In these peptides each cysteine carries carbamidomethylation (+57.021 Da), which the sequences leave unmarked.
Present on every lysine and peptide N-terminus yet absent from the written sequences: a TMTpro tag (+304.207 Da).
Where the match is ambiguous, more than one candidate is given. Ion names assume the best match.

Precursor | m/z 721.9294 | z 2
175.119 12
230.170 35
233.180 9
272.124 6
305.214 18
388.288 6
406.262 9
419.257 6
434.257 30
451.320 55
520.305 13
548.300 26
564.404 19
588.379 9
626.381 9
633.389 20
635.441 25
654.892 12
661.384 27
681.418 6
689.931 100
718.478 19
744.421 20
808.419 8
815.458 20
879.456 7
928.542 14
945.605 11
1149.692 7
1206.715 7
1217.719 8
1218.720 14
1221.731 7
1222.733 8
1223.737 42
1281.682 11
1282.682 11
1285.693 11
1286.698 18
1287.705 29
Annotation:
* 451.320 = y1
* 564.404 = y2
* 635.441 = y3
* 434.257 = b1
* 548.300 = b2
* 661.384 = b3
* 808.419 = b4
* 879.456 = b5
* 718.478 = y4-CH4SO
* 945.605 = y6-CH4SO
* 744.421 = b4-CH4SO
* 815.458 = b5-CH4SO
* 928.542 = b6-CH4SO
* 406.262 = a1
* 520.305 = a2
* 633.389 = a3
* 689.931 = parent-CH4SO^2+
* 305.214 = whole tag
Potential peptides:
* ENLM[+15.9949]ALK	secure
PTMs: oxidation on M4
Formula: C51[13C]14H113N11[15N]4O18S
Precursor error: -1.2 ppm
Intensity explained: 61%
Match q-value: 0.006
Source protein: Palmitoyl-protein thioesterase 1 (Ppt1, P45479)
Position in protein: 217-223
Protein's organism: Rattus norvegicus
Stretches of unproven order: none

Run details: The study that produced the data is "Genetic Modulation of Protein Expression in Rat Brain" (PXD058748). Organism of origin: Rattus norvegicus. Sample conditions: material: whole brain. Peptides were produced with trypsin as the protease. The instrument was Orbitrap Fusion, and the fragmentation method was HCD.